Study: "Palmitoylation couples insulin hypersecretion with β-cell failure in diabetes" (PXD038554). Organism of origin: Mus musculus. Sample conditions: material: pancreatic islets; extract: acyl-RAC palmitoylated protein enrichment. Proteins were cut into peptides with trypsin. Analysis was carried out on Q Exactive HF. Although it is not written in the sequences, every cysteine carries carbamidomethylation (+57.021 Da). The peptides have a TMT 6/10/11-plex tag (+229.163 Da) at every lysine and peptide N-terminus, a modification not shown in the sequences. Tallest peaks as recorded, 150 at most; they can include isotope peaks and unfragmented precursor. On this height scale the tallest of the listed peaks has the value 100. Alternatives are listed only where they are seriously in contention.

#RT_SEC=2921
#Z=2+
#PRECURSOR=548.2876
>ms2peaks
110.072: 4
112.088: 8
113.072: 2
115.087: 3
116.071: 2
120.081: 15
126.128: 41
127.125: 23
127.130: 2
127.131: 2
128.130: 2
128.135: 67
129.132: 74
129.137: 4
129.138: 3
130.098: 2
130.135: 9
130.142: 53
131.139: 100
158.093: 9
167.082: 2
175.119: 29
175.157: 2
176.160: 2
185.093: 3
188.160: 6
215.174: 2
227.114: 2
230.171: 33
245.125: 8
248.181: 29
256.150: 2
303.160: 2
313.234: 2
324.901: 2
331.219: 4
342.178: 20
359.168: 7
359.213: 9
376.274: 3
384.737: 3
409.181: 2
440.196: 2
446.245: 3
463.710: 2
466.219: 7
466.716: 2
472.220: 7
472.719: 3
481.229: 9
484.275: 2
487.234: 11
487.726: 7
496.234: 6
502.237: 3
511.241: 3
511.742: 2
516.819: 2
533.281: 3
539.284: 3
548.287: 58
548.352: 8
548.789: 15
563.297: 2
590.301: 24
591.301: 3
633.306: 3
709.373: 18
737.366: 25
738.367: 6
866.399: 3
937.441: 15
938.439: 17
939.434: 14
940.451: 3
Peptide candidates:
1) ESSGFPSR: 0.95
Modifications: only the fixed ones | Elemental formula: C44[13C]4H75N12[15N]O16 | Monoisotopic mass: 1094.5559 Da | Precursor error: +4.3 ppm | Explained intensity: 76% | Backbone bonds with an ion: 6 of 7 | Taxon: Mus musculus | Observed mass: 1094.561 Da
Interpreted peaks:
  112.088 R-NH3 immonium
  120.081 F immonium
  126.128 reporter ion
  127.125 reporter ion
  127.130 reporter ion
  127.131 reporter ion
  128.130 reporter ion
  128.135 reporter ion
  129.132 reporter ion
  129.137 reporter ion
  129.138 reporter ion
  130.135 reporter ion
  130.142 reporter ion
  131.139 reporter ion
  158.093 y1-NH3
  175.119 y1
  230.171 intact tag
  245.125 y2-NH3
  331.219 a1
  342.178 y3-NH3
  359.213 b1
  446.245 b2
  533.281 b3
  539.284 prec-H2O^2+
  548.287 prec^2+
  548.789 prec^2+ isotope
  563.297 y5
  590.301 b4
  591.301 b4 isotope
  633.306 y6-NH3
  709.373 a5
  737.366 b5
  738.367 b5 isotope